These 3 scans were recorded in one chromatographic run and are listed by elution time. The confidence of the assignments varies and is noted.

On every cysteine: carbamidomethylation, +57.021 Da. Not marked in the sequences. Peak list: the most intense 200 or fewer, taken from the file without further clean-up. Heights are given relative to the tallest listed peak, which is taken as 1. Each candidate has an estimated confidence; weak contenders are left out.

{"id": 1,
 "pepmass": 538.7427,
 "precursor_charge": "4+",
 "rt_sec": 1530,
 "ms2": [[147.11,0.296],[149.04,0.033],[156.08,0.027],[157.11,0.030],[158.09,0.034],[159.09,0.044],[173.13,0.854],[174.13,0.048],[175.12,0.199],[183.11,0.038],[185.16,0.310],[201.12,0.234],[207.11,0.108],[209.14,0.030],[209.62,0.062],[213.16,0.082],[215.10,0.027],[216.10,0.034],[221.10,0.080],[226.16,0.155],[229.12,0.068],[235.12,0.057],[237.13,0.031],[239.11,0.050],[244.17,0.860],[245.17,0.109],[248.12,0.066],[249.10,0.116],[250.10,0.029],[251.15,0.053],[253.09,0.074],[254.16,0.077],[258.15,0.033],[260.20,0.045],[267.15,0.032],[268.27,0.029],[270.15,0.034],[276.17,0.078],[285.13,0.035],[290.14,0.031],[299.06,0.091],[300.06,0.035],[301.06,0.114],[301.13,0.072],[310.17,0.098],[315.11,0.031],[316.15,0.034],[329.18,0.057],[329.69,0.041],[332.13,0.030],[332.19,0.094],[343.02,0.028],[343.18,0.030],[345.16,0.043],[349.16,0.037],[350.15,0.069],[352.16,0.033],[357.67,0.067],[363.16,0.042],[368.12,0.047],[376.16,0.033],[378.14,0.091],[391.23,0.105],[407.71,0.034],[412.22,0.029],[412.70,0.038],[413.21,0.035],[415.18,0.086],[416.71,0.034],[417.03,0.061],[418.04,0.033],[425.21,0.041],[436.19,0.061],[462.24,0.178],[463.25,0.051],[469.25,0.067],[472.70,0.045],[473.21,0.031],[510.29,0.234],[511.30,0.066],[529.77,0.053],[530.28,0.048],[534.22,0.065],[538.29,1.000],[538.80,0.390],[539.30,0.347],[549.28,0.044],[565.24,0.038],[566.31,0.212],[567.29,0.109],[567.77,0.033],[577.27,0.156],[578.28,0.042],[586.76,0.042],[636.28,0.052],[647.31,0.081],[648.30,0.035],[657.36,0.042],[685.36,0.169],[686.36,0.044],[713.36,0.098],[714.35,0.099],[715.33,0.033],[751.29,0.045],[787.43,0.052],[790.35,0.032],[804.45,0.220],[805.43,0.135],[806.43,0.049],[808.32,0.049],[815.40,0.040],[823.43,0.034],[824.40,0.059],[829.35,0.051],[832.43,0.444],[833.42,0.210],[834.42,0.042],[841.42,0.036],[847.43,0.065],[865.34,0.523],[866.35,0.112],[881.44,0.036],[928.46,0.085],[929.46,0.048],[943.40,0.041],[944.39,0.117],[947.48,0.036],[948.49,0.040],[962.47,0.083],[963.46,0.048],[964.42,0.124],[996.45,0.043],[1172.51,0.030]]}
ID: unassigned

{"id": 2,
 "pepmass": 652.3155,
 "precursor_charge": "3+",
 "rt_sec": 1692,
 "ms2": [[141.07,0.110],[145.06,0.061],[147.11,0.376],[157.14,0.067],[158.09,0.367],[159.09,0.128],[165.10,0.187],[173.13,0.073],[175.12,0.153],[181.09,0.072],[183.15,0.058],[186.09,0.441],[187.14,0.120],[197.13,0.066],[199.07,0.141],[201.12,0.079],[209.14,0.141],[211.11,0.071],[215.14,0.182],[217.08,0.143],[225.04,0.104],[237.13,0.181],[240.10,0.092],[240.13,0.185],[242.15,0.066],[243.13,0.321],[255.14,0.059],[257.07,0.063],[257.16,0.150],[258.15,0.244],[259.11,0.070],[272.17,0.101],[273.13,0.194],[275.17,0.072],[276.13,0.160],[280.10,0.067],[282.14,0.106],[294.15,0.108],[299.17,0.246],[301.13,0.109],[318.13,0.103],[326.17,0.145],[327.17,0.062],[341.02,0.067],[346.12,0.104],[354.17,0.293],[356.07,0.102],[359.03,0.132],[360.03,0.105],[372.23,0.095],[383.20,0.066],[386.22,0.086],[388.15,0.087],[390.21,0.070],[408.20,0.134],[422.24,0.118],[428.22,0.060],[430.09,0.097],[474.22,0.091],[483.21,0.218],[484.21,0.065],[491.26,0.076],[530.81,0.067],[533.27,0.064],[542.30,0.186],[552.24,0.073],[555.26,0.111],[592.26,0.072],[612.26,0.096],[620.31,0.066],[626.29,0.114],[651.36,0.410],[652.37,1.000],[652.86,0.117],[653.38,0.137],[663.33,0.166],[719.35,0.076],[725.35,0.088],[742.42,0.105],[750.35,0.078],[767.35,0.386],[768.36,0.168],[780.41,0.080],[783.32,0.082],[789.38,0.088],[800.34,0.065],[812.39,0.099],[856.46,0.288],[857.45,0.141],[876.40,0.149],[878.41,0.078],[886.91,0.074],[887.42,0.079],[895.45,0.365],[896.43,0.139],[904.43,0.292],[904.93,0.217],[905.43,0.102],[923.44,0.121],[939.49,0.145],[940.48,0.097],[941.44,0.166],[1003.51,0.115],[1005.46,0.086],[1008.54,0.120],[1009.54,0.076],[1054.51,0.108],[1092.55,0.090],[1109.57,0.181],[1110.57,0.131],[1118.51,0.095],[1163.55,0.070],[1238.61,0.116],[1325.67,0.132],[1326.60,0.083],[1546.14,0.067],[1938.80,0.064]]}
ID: no peptide assigned

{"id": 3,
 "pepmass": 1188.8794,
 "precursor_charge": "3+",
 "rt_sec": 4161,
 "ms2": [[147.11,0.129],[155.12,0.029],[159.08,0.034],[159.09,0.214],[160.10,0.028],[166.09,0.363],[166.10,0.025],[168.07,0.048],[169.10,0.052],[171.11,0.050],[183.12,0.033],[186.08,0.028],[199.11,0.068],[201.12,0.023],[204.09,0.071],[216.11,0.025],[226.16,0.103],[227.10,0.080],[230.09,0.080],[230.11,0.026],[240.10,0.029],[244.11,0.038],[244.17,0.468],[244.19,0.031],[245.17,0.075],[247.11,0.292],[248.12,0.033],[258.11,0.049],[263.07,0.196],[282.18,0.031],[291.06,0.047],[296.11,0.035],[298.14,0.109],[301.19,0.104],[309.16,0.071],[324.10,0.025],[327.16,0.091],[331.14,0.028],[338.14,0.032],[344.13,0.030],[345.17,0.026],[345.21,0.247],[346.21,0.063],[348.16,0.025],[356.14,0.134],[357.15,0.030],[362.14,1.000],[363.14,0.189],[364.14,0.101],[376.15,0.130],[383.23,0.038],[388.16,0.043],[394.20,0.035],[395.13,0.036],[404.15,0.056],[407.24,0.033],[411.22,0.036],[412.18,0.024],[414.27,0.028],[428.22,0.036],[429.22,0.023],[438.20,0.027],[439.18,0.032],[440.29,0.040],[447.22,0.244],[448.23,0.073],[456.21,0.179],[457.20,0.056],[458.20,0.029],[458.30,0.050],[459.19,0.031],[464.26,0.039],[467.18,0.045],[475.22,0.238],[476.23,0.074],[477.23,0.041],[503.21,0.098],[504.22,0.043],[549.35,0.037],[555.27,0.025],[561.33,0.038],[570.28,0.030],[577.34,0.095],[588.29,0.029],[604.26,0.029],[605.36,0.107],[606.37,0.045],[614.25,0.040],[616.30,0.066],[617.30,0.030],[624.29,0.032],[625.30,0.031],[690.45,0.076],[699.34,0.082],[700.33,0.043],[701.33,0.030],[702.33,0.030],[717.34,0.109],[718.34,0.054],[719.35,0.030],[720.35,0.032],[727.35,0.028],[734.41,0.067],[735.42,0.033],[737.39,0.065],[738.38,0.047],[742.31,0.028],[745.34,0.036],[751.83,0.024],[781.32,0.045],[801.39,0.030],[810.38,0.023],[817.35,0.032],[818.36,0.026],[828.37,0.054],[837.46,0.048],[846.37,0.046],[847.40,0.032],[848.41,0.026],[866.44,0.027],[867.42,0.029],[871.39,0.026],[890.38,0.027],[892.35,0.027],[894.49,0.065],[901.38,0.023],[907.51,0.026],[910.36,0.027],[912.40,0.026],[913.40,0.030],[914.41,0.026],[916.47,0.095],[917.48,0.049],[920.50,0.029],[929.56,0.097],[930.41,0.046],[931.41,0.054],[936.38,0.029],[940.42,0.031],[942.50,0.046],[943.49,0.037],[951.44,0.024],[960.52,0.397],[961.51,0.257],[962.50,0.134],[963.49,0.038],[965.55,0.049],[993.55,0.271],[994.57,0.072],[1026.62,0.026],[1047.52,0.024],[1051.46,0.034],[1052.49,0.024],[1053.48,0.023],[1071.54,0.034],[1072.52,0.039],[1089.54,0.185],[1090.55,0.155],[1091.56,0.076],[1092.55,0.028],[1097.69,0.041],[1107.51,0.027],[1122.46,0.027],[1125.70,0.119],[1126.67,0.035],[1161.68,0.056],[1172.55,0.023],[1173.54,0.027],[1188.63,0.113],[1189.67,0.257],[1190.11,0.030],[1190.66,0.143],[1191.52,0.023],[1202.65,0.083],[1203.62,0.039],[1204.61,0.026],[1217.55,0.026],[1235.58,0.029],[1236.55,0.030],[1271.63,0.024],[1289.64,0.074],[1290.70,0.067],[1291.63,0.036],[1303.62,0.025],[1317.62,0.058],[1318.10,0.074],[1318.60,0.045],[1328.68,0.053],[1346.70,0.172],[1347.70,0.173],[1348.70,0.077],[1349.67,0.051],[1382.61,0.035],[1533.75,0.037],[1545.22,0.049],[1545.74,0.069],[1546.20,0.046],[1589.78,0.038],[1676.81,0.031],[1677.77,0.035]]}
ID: none found

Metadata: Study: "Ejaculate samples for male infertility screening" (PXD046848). Sampled organism(s): Homo sapiens. Proteins were proteolysed with trypsin. What were the spectra measured on? Q Exactive HF.